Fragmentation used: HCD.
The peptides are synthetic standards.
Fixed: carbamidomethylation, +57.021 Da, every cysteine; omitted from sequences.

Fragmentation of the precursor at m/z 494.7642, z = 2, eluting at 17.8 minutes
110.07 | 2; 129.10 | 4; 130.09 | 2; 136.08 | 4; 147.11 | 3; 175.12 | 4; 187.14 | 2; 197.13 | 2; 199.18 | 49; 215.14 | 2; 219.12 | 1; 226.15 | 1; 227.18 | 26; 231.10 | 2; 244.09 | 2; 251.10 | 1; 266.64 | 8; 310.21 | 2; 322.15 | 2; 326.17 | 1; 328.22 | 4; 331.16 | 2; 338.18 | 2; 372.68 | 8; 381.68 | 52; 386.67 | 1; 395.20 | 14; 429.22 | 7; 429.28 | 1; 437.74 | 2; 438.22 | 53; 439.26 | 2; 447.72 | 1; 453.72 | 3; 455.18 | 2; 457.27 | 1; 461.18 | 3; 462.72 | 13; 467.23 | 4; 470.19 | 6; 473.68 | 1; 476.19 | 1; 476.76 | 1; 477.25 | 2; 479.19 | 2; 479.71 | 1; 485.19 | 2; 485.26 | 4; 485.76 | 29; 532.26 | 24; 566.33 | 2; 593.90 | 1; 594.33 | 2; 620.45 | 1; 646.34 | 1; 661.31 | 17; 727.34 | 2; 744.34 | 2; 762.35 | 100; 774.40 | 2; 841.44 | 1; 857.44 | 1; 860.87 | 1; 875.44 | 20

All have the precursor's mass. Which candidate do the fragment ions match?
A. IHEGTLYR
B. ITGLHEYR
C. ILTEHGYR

(C)
Match counts for b and y ions: 5 for A, 7 for B and 16 for C.

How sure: 99%
Fragment matches:
| m/z | ion |
|---|---|
| 110.07 | immonium H |
| 136.08 | immonium Y |
| 175.12 | y1 |
| 187.14 | int LT-CO |
| 197.13 | int LT-H2O |
| 199.18 | a2 |
| 215.14 | int LT |
| 227.18 | b2 |
| 231.10 | int TE |
| 266.64 | y4 2+ |
| 310.21 | b3-H2O |
| 322.15 | y5-H2O 2+ |
| 326.17 | b6 2+ |
| 328.22 | b3 |
| 331.16 | y5 2+ |
| 338.18 | y2 |
| 372.68 | y6-H2O 2+ |
| 381.68 | y6 2+ |
| 395.20 | y3 |
| 429.22 | y7-H2O 2+ |
| 438.22 | y7 2+ |
| 439.26 | b4-H2O |
| 457.27 | b4 |
| 485.76 | parent-H2O 2+ |
| 532.26 | y4 |
| 566.33 | a5 |
| 594.33 | b5 |
| 661.31 | y5 |
| 744.34 | y6-H2O |
| 762.35 | y6 |
| 875.44 | y7 |